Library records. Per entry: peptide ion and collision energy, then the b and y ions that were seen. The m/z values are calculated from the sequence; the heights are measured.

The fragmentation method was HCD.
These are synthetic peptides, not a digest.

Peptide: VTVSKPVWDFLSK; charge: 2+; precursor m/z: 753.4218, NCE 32
    147.11 80 [y1]
    201.12 250 [b2]
    234.14 250 [y2]
    300.19 40 [b3]
    347.23 70 [y3]
    387.22 100 [b4]
    494.30 170 [y4]
    496.27 40 [y8^2]
    506.78 10 [b9^2]
    515.32 40 [b5]
    560.31 60 [y9^2]
    603.83 50 [y10^2]
    609.32 90 [y5]
    612.37 10 [b6]
    653.36 80 [y11^2]
    703.89 120 [y12^2]
    711.44 20 [b7]
    795.40 120 [y6]
    894.47 40 [y7]
    991.52 999 [y8]
    1012.55 80 [b9]
    1119.62 90 [y9]
    1159.61 50 [b10]
    1206.65 200 [y10]
    1272.70 20 [b11]
    1305.72 70 [y11]
    1406.77 10 [y12]

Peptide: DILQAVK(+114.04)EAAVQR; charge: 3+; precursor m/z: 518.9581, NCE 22
    175.12 20 [y1]
    201.63 10 [y3^2]
    229.12 290 [b2]
    237.15 10 [y4^2]
    272.66 20 [y5^2]
    303.18 60 [y2]
    342.20 90 [b3]
    402.25 120 [y3]
    441.76 30 [b7^2]
    458.25 210 [y7^2]
    470.26 50 [b4]
    473.28 210 [y4]
    506.28 40 [b8^2]
    507.79 120 [y8^2]
    541.30 90 [b5]
    541.80 40 [b9^2]
    543.31 260 [y9^2]
    544.32 160 [y5]
    577.31 20 [b10^2]
    607.34 270 [y10^2]
    640.37 90 [b6]
    663.88 999 [y11^2]
    673.36 120 [y6]
    915.50 20 [y7]
    1085.61 10 [y9]

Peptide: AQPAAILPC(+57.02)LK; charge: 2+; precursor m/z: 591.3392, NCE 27
    147.11 10 [y1]
    200.10 230 [b2]
    439.23 20 [b5]
    491.79 999 [y9^2]
    517.28 220 [y4]
    552.31 10 [b6]
    630.36 120 [y5]
    743.45 90 [y6]
    814.49 180 [y7]
    885.52 80 [y8]
    982.58 509 [y9]

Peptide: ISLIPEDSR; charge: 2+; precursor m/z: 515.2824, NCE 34
    175.12 30 [y1]
    201.12 140 [b2]
    262.15 410 [y2]
    302.14 120 [y5^2]
    314.21 120 [b3]
    377.18 60 [y3]
    506.22 20 [y4]
    603.27 999 [y5]
    716.36 140 [y6]
    829.44 130 [y7]
    916.47 170 [y8]

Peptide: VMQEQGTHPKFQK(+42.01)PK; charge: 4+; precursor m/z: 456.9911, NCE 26
    147.11 40 [y1]
    231.12 250 [b2]
    244.17 120 [y2]
    345.20 20 [y5^2]
    351.21 10 [y8^3]
    359.17 40 [b3]
    403.90 40 [y10^3]
    409.25 20 [y6^2]
    414.27 50 [y3]
    446.58 60 [y11^3]
    457.78 689 [y7^2]
    488.22 10 [b4]
    489.60 10 [y12^3]
    532.28 380 [y13^3]
    542.33 30 [y4]
    575.96 669 [y14^3]
    576.83 70 [y9^2]
    605.34 899 [y10^2]
    669.37 430 [y11^2]
    689.40 140 [y5]
    733.89 999 [y12^2]
    797.92 280 [y13^2]
    817.49 40 [y6]
    914.55 210 [y7]